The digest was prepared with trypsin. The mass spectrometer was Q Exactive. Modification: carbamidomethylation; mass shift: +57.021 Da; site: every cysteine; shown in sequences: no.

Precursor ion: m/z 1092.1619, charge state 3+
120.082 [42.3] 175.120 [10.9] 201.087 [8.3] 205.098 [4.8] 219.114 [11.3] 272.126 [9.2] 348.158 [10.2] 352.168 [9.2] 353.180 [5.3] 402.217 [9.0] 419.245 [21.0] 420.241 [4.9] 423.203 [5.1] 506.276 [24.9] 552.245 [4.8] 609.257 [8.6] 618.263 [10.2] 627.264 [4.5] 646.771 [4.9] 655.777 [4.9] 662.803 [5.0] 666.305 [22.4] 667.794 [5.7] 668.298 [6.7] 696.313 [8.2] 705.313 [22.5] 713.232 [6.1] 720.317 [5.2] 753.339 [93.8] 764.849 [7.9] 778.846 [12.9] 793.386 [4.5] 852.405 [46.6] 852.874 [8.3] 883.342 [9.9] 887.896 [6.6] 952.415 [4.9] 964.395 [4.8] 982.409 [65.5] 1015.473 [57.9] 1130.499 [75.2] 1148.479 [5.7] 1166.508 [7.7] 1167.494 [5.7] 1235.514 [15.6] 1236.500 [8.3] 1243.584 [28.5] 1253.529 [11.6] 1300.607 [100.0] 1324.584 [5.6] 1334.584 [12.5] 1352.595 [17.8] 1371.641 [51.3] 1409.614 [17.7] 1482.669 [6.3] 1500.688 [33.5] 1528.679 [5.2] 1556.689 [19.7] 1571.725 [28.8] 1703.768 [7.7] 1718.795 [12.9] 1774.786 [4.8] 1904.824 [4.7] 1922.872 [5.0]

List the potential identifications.
1. VGICGEHGGDPSSVGFFAEAGLDYVSCSPFR 0.99

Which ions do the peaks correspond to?
1300.607: y11
753.339: b7
1130.499: y9
982.409: b10
1015.473: y8
1371.641: y12
852.405: y7
120.082: immonium F
1500.688: y13
1571.725: y14
1243.584: y10
506.276: y4
705.313: b15++
666.305: y5
419.245: y3
1556.689: b16
1352.595: b14
1409.614: b15
1235.514: b13-H2O
778.846: b16++
1718.795: y15
1334.584: b14-H2O
1253.529: b13
219.114: int(FA)
175.120: y1
618.263: b13-H2O++
348.158: int(FAE)
272.126: int(PSS)
352.168: int(GFF)
402.217: y3-NH3
201.087: int(AE)
696.313: b15-H2O++
1703.768: b17
668.298: b14-H2O++ 13C
887.896: b18++
1482.669: y13-H2O
1148.479: b12-H2O
667.794: b14-H2O++
423.203: int(GFFA)
1922.872: y17
952.415: b19++
1774.786: b18
964.395: b10-H2O
205.098: int(GF)
627.264: b13++

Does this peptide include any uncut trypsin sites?
None present.

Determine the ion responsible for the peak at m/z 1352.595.
The signal at m/z 1352.595 is annotated b14: the first 14 residues (VGICGEHGGDPSSV), charge 1+.

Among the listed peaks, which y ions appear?
y1, y3, y4, y5, y7, y8, y9, y10, y11, y12, y13, y14, y15 and y17.

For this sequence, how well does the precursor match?
m/z (calc) = 1092.1571; error = +4.4 ppm.